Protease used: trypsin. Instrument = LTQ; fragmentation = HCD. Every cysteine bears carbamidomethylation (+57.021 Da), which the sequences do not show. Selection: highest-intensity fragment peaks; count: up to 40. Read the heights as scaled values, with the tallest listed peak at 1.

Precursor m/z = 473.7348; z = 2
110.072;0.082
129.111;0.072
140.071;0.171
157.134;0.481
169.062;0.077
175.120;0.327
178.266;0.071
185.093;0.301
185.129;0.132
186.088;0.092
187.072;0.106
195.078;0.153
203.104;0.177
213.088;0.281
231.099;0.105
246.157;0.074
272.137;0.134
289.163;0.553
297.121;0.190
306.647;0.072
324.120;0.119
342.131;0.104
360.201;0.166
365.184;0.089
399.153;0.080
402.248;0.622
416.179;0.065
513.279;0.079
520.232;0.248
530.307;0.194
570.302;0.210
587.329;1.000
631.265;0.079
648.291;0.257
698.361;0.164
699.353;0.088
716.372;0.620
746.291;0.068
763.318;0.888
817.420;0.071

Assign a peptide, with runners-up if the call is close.
ETEGQINR
Confidence in the match: secure, 99%

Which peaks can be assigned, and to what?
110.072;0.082 [unknown]
129.111;0.072 [unknown]
140.071;0.171 [unknown]
157.134;0.481 [unknown]
169.062;0.077 [int EG-H2O]
175.120;0.327 [y1]
178.266;0.071 [unknown]
185.093;0.301 [unknown]
185.129;0.132 [unknown]
186.088;0.092 [int GQ]
187.072;0.106 [int EG]
195.078;0.153 [unknown]
203.104;0.177 [a2]
213.088;0.281 [b2-H2O]
231.099;0.105 [b2]
246.157;0.074 [unknown]
272.137;0.134 [y2-NH3]
289.163;0.553 [y2]
297.121;0.190 [unknown]
306.647;0.072 [unknown]
324.120;0.119 [unknown]
342.131;0.104 [b3-H2O]
360.201;0.166 [unknown]
365.184;0.089 [unknown]
399.153;0.080 [b4-H2O]
402.248;0.622 [y3]
416.179;0.065 [int TEGQ]
513.279;0.079 [y4-NH3]
520.232;0.248 [unknown]
530.307;0.194 [y4]
570.302;0.210 [y5-NH3]
587.329;1.000 [y5]
631.265;0.079 [unknown]
648.291;0.257 [unknown]
698.361;0.164 [y6-H2O]
699.353;0.088 [unknown]
716.372;0.620 [y6]
746.291;0.068 [unknown]
763.318;0.888 [unknown]
817.420;0.071 [y7]
Looks chimeric with: ALDQCGQR (2+, m/z 474.22): b2 = 185.129; y3 = 360.201; y4 = 520.232; y5 = 648.291; y6 = 763.318